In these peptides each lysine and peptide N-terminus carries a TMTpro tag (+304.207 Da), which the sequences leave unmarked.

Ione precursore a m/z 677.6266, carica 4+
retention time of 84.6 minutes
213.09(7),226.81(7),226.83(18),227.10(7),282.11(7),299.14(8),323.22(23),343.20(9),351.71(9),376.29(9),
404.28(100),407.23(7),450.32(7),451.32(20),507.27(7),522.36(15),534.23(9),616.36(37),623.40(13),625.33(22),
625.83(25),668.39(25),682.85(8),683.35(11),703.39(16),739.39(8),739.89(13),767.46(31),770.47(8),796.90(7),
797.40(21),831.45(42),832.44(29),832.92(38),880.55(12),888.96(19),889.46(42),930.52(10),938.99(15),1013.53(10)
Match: VTYVIPEFPQQETTFTAK
ID confidence: probable, 90%
Alternative assignments: none in contention
Formula: C114[13C]14H197N23[15N]4O36
Monoisotopic mass: 2706.4766 Da
Error: +0.3 ppm
Cleavages seen: 8 of 17
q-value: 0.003
Protein match: Cholesterol oxidase (choA, Q6MPV4)
Assignments: 376.29: a(1), 404.28: b(1), 451.32: y(1), 522.36: y(2), 623.40: y(3), 668.39: b(3), 767.46: b(4), 770.47: y(4), 880.55: b(5)

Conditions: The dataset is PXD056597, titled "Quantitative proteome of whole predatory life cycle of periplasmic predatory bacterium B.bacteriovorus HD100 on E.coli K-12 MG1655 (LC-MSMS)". Sample from Bdellovibrio bacteriovorus HD100. Conditions of this sample: strain: HD100 and K-12 MG1655; material: cell pellet; genotype: wild type; medium: Ca/HEPES buffer. The peptides result from digestion with trypsin. The mass spectrometer was Orbitrap Fusion Lumos.